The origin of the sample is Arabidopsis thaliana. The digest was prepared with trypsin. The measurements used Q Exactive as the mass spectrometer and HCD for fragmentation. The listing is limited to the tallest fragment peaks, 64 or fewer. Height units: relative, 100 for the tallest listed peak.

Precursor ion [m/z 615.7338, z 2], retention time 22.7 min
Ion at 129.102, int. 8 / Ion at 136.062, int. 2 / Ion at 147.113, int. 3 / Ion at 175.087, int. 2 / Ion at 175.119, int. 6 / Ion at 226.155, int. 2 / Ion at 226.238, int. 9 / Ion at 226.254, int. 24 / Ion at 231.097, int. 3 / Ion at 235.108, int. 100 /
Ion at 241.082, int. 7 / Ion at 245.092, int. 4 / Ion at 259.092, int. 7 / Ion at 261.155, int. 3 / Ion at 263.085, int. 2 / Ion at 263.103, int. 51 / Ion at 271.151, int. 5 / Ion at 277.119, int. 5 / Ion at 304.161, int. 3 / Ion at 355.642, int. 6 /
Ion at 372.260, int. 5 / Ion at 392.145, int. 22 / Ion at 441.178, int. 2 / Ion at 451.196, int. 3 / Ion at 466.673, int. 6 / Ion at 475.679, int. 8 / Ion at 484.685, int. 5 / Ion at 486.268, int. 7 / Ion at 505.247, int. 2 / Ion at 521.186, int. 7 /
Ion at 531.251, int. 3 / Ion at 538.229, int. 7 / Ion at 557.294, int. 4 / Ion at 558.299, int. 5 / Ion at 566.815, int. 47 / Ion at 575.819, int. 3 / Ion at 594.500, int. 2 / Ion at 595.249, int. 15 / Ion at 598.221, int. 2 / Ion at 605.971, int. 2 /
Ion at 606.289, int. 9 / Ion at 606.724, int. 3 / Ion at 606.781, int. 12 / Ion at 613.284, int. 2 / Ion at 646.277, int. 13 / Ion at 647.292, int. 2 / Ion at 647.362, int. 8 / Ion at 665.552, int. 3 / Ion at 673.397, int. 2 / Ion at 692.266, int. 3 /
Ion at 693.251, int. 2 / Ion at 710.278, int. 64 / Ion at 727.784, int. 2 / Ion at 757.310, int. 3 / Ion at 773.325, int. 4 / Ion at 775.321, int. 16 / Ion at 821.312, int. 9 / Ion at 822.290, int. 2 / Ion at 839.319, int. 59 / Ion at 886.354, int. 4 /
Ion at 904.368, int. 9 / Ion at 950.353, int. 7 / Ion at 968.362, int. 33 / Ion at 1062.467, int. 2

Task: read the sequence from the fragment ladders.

The precursor appears at m/z 615.7338 with charge 2+; its neutral mass is 1229.453 Da.

y series, C-terminal residue first, counted from water plus a proton (19.018):
y1 175.119: +156.101 = R
y2 304.161: +129.042 = E
y3 451.196: +147.035 = M(+15.99)
y4 538.229: +87.033 = S
y5 595.249: +57.020 = G
y6 710.278: +115.029 = maybe D
y7 839.319: +129.041 = E
y8 968.362: +129.043 = E
What is left from the last y ion to MH+: 262.10 = a gap that fits D + F, or M + M (order open)

The b series goes from the N-terminus, and its starting value is a proton (1.007):
b2 263.103: +262.096 = a gap that fits D + F, or M + M (order open)
b3 392.145: +129.042 = E
b4 521.186: +129.041 = E

Together the steps give <262.096>EE<115.029>GSM[+15.9949]ER, with each open stretch written as its mass.

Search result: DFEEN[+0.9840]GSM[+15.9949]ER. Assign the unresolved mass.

262.096 = DF (calculated 262.095)
115.029 = N[+0.9840] (calculated 115.027)
The peptide's calculated mass is 1229.451 Da.

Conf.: confident, 99%
Interpreted peaks:
- y(1), 175.119
- internal EE-CO, 231.097
- a(2), 235.108
- internal EE-H2O, 241.082
- b(2)-H2O, 245.092
- internal EE, 259.092
- b(2), 263.103
- internal FE, 277.119
- y(2), 304.161
- y(6)++, 355.642
- b(3), 392.145
- y(3), 451.196
- y(8)-H2O++, 475.679
- y(8)++, 484.685
- b(4), 521.186
- y(5)-CH4SO, 531.251
- y(4), 538.229
- y(5), 595.249
- prec-H2O++, 606.724
- y(6)-CH4SO, 646.277
- y(6)-H2O, 692.266
- y(6)-NH3, 693.251
- y(6), 710.278
- y(7)-CH4SO, 775.321
- y(7)-H2O, 821.312
- y(7)-NH3, 822.290
- y(7), 839.319
- y(8)-CH4SO, 904.368
- y(8)-H2O, 950.353
- y(8), 968.362